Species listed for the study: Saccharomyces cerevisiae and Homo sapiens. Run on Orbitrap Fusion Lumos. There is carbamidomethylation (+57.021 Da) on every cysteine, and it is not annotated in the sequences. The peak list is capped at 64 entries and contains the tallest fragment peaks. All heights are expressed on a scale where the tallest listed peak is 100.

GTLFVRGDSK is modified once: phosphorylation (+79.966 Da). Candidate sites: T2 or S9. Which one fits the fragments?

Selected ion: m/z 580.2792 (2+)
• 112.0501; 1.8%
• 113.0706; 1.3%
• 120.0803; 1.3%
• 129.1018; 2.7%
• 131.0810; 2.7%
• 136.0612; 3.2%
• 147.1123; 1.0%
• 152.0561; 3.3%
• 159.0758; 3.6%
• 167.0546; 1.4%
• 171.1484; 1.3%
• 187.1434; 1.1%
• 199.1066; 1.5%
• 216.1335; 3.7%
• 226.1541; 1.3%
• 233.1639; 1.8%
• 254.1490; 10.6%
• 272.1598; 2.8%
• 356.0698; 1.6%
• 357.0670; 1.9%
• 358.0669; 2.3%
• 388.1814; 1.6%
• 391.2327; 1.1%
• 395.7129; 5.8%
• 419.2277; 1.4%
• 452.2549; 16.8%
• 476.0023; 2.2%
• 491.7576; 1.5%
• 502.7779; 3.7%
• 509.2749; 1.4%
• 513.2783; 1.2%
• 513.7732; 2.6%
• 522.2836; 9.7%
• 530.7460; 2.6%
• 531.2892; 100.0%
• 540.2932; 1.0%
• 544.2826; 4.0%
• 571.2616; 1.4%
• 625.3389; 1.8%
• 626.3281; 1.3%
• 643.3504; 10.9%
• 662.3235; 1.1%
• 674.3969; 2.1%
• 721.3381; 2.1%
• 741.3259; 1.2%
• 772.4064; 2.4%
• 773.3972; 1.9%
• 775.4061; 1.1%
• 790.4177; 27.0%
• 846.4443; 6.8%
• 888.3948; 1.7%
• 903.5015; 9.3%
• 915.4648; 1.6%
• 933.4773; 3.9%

S9, not T2, is consistent with b2 at 159.0758, b3 at 272.1598 and b8 at 846.4443. GTLFVRGDS(+79.97)K, modified at S9.

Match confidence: almost certain
Identified fragments: precursor-H3PO4 2+ at 531.2892; y7-H3PO4 at 790.4177; y8-H3PO4 2+ at 452.2549; y6-H3PO4 at 643.3504; b3-H2O at 254.1490; y8-H3PO4 at 903.5015; b8 at 846.4443; y7-H3PO4 2+ at 395.7129; y5-H3PO4 at 544.2826; y9-H3PO4 2+ at 502.7779; y2-H3PO4 at 216.1335; b2 at 159.0758; b3 at 272.1598; a2 at 131.0810; y1-H2O at 129.1018; b6 at 674.3969; y7 at 888.3948; y4-H3PO4 at 388.1814; b9-H3PO4 at 915.4648; b4 at 419.2277; immonium F at 120.0803; y6 at 741.3259; a4 at 391.2327; y1 at 147.1123